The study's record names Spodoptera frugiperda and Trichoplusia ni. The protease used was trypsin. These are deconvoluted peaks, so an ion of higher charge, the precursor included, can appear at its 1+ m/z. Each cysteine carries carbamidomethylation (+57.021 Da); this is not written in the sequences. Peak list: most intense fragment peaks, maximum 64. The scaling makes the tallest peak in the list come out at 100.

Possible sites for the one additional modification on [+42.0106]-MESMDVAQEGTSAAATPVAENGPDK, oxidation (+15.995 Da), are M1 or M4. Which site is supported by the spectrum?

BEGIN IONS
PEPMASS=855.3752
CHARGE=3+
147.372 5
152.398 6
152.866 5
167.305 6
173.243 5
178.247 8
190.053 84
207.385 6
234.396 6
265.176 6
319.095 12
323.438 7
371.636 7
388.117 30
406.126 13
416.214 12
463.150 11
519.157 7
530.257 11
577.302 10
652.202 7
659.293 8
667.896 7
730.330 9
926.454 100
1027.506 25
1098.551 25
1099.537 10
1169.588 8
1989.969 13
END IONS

Take b1 at 190.053, b2 at 319.095 and b3 at 406.126: this evidence fits M1 and not M4. M1 carries the modification: [+42.0106]-M[+15.9949]ESMDVAQEGTSAAATPVAENGPDK.

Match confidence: confident, 99%
Peak annotations: 926.454 -> y9, 190.053 -> b1, 388.117 -> b3-H2O, 1098.551 -> y11, 1027.506 -> y10, 406.126 -> b3, 416.214 -> y4, 319.095 -> b2, 530.257 -> y5, 463.150 -> ESMD internal, 730.330 -> y7, 659.293 -> y6, 1169.588 -> y12, 652.202 -> b5, 519.157 -> b4-H2O